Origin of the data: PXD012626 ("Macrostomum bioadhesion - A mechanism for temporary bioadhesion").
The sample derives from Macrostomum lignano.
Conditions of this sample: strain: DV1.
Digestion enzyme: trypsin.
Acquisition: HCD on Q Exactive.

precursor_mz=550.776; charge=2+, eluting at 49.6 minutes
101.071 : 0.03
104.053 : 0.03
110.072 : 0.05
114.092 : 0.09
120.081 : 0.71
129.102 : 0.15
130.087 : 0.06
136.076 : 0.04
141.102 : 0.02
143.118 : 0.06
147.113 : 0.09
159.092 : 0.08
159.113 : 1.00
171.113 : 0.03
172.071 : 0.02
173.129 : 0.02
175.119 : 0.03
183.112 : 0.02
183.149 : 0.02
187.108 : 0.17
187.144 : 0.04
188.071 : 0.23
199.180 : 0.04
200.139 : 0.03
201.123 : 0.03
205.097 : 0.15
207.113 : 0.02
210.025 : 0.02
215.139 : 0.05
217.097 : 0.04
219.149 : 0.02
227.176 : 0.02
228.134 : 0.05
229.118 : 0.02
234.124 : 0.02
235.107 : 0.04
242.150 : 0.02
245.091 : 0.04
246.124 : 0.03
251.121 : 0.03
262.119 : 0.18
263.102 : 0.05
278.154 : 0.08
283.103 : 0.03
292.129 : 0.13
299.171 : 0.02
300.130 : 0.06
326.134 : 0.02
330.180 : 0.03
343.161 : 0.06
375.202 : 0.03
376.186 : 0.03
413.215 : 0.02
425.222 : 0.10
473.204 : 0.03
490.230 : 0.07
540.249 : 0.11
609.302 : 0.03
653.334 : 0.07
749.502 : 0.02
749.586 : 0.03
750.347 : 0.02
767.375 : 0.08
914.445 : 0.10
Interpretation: SVFNIDFMK
Chance of being right: 99%
Other candidates: n/a
Mods: none; Intensity explained: 67%; Backbone bonds with an ion: 7 of 8; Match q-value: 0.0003; Neutral mass: 1099.537 Da
Annotation:
mz,ion
104.053,immonium M
120.081,immonium F
129.102,y1-H2O+
130.087,y1-NH3+
147.113,y1+
159.113,a2+
187.108,b2+
200.139,NI-CO internal
201.123,ID-CO internal
228.134,NI internal
229.118,ID internal
234.124,FN-CO internal
235.107,DF-CO internal
262.119,FN internal
263.102,DF internal
278.154,y2+
343.161,NID internal
375.202,FNI internal
376.186,IDF internal
425.222,y3+
490.230,FNID internal
540.249,y4+
653.334,y5+
750.347,y6-NH3+
767.375,y6+
914.445,y7+